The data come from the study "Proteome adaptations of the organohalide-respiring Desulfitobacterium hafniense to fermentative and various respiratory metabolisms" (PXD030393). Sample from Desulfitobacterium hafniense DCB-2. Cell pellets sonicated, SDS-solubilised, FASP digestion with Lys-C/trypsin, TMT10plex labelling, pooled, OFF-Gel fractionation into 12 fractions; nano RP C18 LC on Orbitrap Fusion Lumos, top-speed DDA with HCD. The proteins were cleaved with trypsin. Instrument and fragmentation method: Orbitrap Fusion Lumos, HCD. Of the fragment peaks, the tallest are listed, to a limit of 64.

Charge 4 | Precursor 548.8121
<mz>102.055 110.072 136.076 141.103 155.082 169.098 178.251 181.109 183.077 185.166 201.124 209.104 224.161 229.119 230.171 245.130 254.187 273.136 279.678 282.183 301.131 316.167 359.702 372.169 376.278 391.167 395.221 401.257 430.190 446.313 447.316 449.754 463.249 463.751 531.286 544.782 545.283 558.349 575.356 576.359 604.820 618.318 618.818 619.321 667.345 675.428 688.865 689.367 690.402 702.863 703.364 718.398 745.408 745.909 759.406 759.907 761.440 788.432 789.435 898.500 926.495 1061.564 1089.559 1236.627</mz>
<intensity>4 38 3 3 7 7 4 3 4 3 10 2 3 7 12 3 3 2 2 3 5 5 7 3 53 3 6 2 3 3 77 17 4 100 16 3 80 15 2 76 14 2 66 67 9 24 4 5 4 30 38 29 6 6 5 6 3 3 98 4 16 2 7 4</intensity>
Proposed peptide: [TMT6plex]-SSGSAVAHYFPAIVEAK[TMT6plex]
P(correct): 99%
Other possibilities: nothing close
PTMs: a TMT 6/10/11-plex tag on the N-terminus and a TMT 6/10/11-plex tag on K17 | Elemental formula: C95[13C]8H160N22[15N]2O28 | Monoisotopic mass: 2191.2043 Da | Precursor mass error: +6.8 ppm | Matched intensity: 88% | Bond coverage: 11 of 16 | Protein: 2-succinyl-5-enolpyruvyl-6-hydroxy-3-cyclohexene-1-carboxylate synthase (menD, B8FTY8) | Protein positions: 71-87 | Protein's organism: Desulfitobacterium hafniense | Specificity: one end was not made by the enzyme | Order taken from the database: S1-V6
Identified fragments:
376.278	y1
447.316	y2
224.161	y2^2+
576.359	y3
675.428	y4
718.398	b6
789.435	b7
926.495	b8
463.751	b8^2+
1089.559	b9
545.283	b9^2+
1236.627	b10
618.818	b10^2+
667.345	b11^2+
702.863	b12^2+
759.406	b13^2+
558.349	y3-H2O
279.678	y3-H2O^2+
690.402	a6
761.440	a7
898.500	a8
1061.564	a9
141.103	internal PA-CO
169.098	internal PA
181.109	internal AH-CO
201.124	internal VE-CO
209.104	internal AH
229.119	internal VE
245.130	internal FP
273.136	internal HY-CO
282.183	internal PAI
301.131	internal HY
316.167	internal FPA
372.169	internal AHY
102.055	immonium E
110.072	immonium H
136.076	immonium Y
230.171	whole tag
619.321	b10^2+ M+1
703.364	b12^2+ M+1
759.907	b13^2+ M+1